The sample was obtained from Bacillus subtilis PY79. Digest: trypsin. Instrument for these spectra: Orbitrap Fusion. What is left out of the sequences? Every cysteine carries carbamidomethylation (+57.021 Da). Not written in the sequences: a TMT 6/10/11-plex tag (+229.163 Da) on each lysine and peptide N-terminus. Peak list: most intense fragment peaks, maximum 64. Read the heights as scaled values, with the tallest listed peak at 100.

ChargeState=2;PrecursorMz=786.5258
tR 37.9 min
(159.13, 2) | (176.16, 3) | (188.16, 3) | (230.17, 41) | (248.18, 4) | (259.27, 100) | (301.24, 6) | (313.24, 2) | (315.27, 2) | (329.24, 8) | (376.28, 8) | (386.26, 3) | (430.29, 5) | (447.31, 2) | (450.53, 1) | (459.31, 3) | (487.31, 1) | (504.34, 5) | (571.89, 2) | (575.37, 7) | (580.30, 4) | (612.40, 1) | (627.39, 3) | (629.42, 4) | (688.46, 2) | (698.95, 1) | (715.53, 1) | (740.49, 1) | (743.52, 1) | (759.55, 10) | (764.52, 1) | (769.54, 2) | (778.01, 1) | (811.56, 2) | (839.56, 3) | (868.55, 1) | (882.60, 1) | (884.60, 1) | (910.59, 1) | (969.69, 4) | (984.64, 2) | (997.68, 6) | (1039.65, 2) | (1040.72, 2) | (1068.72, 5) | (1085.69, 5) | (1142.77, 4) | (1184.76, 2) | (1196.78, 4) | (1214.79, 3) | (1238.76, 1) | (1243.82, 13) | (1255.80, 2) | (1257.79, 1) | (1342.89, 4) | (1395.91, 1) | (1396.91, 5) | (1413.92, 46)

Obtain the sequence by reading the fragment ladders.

Charge 2+ and m/z 786.5258 put the neutral mass of the precursor at 1571.037 Da.

Take water plus a proton (19.018) as the start and read the y series from the C-terminus:
y1 376.28: +357.26 = K(+229.16)
y2 504.34: +128.06 = Q
y3 575.37: +71.03 = A
y4 688.46: +113.09 = L/I
y6 1142.77: +454.31 = a gap that may be K(+229.16) + P (this step gives no order)
y7 1243.82: +101.05 = T
Delta mass, final y ion to intact peptide (MH+): 328.22 = V with the terminal +229.16

b series, read from the N-terminus, starting from a proton (1.007):
b1 329.24: +328.23 = V with the terminal +229.16
b2 430.29: +101.05 = T
b4 884.60: +454.31 = a gap that may be K(+229.16) + P (this step gives no order)
b5 997.68: +113.08 = L/I
b6 1068.72: +71.04 = A
b7 1196.78: +128.06 = Q
From the final b ion to the full peptide (MH+, water subtracted): 357.25 = K(+229.16)

From these steps alone: VT[gap 454.31]LAQK. I and L are not distinguished.

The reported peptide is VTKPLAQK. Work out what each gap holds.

454.31 = K(+229.16)P (calculated 454.311)
Calculated mass 1571.038 Da; observed 1571.037 Da.

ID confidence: 99%
Fragment matches: 376.28 y1, 504.34 y2, 575.37 y3, 688.46 y4, 1142.77 y6, 571.89 y6^2, 1243.82 y7, 329.24 b1, 430.29 b2, 884.60 b4, 997.68 b5, 1068.72 b6, 1196.78 b7, 487.31 y2-17, 769.54 b3-18, 301.24 a1, 759.55 a3, 969.69 a5, 1040.72 a6, 230.17 whole tag